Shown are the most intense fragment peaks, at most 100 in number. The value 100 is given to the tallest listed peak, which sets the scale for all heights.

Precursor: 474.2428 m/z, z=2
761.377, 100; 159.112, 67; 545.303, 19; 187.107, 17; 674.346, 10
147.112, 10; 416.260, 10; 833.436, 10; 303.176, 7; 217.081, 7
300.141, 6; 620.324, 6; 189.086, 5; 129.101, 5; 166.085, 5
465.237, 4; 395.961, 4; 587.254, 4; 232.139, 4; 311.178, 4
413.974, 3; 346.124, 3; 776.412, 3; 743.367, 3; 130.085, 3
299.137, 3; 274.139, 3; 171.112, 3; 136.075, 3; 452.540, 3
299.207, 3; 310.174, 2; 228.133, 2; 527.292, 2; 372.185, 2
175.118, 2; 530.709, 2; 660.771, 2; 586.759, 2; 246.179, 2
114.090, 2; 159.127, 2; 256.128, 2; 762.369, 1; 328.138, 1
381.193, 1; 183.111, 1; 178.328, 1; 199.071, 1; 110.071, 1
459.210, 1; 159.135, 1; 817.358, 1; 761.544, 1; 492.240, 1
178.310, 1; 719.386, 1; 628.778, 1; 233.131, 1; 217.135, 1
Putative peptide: SVSEELAGR
Chance of being right: 99%
Could also be: n/a
Modifications: none | Precursor mass error: -1.0 ppm | Cleavages seen: 7 of 8 | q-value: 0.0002 | From protein: Kynurenine 3-monooxygenase (FGENESH: predicted gene_1.803, A0A0K3C8J6) | Protein's organism: Rhodotorula toruloides | Residues the ladder does not order: S1-V2
Ion assignments: y1 = 175.118 | y2 = 232.139 | y3 = 303.176 | y4 = 416.260 | y5 = 545.303 | y6 = 674.346 | y7 = 761.377 | y7^2 = 381.193 | b2 = 187.107 | b3 = 274.139 | y5-H2O = 527.292 | y7-H2O = 743.367 | y7-H2O^2 = 372.185 | b3-H2O = 256.128 | a2 = 159.112 | precursor-H2O^2 = 465.237 | SE-CO internal = 189.086 | SE-H2O internal = 199.071 | SE internal = 217.081 | SEE internal = 346.124 | SEEL internal = 459.210
Further peaks fit a co-eluting peptide: IGGVGTTDVK (2+), giving y1 = 147.112 | b2 = 171.112 | b3 = 228.133 | y2 = 246.179 | y6 = 620.324 | y8 = 776.412 | y9 = 833.436

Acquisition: The study covers Yarrowia lipolytica and Rhodotorula toruloides. Sample conditions: strain: IFO0880; material: cells; method: label-free data-dependent acquisition, Orbitrap Fusion Lumos. Protease used: trypsin. Precursor fragmentation: HCD.